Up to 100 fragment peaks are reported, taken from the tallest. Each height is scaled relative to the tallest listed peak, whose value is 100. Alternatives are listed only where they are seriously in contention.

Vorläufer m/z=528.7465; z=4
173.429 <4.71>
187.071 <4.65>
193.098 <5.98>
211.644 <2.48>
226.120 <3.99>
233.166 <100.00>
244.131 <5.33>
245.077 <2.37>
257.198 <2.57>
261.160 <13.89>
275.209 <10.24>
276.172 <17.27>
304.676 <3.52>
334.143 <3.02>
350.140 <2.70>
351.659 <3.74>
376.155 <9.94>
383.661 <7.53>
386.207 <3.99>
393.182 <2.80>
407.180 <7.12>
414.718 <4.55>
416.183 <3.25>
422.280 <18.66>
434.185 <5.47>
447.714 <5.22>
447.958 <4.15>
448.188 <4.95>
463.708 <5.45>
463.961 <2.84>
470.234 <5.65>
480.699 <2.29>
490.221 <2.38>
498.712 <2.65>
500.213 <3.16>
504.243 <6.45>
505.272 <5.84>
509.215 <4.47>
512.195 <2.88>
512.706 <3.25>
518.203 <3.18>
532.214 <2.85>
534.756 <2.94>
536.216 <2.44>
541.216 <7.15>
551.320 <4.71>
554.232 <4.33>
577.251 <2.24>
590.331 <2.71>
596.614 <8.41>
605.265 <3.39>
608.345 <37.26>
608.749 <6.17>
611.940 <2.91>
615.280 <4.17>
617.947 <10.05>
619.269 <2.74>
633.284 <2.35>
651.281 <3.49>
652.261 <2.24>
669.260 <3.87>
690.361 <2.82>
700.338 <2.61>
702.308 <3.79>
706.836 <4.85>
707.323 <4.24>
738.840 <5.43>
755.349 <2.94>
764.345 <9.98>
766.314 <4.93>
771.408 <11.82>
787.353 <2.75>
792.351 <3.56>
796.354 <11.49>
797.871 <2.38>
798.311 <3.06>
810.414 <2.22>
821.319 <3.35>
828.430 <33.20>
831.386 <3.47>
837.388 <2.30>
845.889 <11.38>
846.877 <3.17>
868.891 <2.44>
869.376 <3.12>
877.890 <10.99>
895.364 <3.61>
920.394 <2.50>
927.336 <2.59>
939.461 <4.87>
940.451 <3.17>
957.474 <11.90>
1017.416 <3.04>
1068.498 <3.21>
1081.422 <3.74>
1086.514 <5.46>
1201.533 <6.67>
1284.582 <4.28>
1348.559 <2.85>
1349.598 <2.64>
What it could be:
- FIPYDKM(ox)DEEGYGEFKK [high, 99%]
Mods: oxidation on M7
Error: +0.5 ppm
Cleavages seen: 13 of 16
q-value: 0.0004
Protein: Multifunctional fusion protein (msrB, D5RDT2)
What each peak is: 187.07 internal EG | 211.64 y3++ | 233.17 a2+ | 244.13 internal DK | 245.08 internal DE | 257.20 y2-H2O+ | 261.16 b2+ | 275.21 y2+ | 276.17 internal FK | 304.68 y5++ | 334.14 internal GEF | 376.16 internal PYD | 386.21 y6++ | 414.72 y7++ | 422.28 y3+ | 447.71 b7-NH3++ | 463.71 y15++++ | 463.96 y15++++ isotope | 470.23 y8-H2O++ | 534.76 y9-H2O++ | 551.32 y4+ | 554.23 internal YDKM(ox) | 590.33 y5-H2O+ | 608.35 y5+ | 617.95 y15+++ | 651.28 internal PYDKM(ox) | 738.84 y12++ | 766.31 internal PYDKM(ox)D | 771.41 y6+ | 787.35 y13-H2O++ | 796.35 y13++ | 810.41 y7-H2O+ | 828.43 y7+ | 845.89 y14-CH4SO++ | 868.89 y14-H2O++ | 869.38 y14-NH3++ | 877.89 y14++ | 939.46 y8-H2O+ | 940.45 y8-NH3+ | 957.47 y8+ | 1068.50 y9-H2O+ | 1086.51 y9+ | 1201.53 y10+ | 1284.58 y11-CH4SO+

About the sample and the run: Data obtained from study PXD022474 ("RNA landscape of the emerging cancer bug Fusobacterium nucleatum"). Sample from Fusobacterium nucleatum subsp. nucleatum ATCC 23726. Recorded for this sample: strain: ATCC 23726. Digestion protease: trypsin. Instrument and fragmentation method: Orbitrap Fusion, HCD.